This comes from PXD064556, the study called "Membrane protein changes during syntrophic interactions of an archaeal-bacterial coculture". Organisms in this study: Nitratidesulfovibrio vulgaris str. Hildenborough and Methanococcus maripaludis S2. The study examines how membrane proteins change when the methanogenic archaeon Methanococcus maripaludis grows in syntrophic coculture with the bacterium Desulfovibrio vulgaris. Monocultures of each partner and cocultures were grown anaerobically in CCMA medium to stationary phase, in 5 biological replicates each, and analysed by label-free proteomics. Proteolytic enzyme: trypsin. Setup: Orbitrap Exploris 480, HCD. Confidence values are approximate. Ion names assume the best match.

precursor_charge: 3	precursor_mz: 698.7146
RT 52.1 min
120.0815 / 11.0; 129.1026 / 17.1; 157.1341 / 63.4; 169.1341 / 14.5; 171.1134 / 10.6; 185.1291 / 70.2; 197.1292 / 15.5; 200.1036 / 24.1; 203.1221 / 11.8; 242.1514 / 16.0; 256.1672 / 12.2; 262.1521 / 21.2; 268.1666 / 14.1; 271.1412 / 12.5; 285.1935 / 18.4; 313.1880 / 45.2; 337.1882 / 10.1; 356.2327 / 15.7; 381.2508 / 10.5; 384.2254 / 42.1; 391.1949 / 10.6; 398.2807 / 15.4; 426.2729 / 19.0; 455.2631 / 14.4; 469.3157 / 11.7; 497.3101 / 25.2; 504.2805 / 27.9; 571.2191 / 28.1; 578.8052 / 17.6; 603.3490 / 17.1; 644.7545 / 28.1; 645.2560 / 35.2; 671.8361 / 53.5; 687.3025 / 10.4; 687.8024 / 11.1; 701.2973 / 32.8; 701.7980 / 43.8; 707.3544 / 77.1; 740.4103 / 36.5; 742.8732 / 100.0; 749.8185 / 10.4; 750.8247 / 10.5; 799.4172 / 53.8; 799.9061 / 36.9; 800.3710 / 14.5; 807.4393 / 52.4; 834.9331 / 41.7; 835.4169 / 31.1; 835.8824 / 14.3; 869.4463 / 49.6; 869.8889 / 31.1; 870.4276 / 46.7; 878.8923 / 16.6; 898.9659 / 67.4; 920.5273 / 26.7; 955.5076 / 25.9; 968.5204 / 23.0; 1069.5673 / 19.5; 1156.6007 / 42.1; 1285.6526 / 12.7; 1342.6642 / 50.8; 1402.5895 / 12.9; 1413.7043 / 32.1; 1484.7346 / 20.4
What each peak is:
mz,ion
262.1521,y2 +SR
391.1949,y3 +E
504.2805,y4 +L
603.3490,y5 +V
740.4103,y6 +H
869.4463,y7 +E
968.5204,y8 +V
1069.5673,y9 +T
1156.6007,y10 +S
578.8052,y10++
1285.6526,y11 +E
1342.6642,y12 +G
671.8361,y12++
1413.7043,y13 +A
707.3544,y13++
1484.7346,y14 +A
742.8732,y14++
799.4172,y15++ +L
834.9331,y16++ +A
898.9659,y18++ +GA
955.5076,y19++ +I
185.1291,b2 +AL
426.2729,b5 +IGA
497.3101,b6 +A
920.5273,b11-H2O
157.1341,a2
398.2807,a5
469.3157,a6
171.1134,int. IG
200.1036,int. GAA
242.1514,int. IGA
256.1672,int. AAL
313.1880,int. IGAA
Match: ALIGAALAAGESTVEHVLESR
Conf.: secure
Mods: none; Chemical formula: C90H152N26O31; Calculated monoisotopic mass: 2093.1117 Da; Explained intensity: 63%; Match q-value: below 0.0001; Protein's organism: Nitratidesulfovibrio vulgaris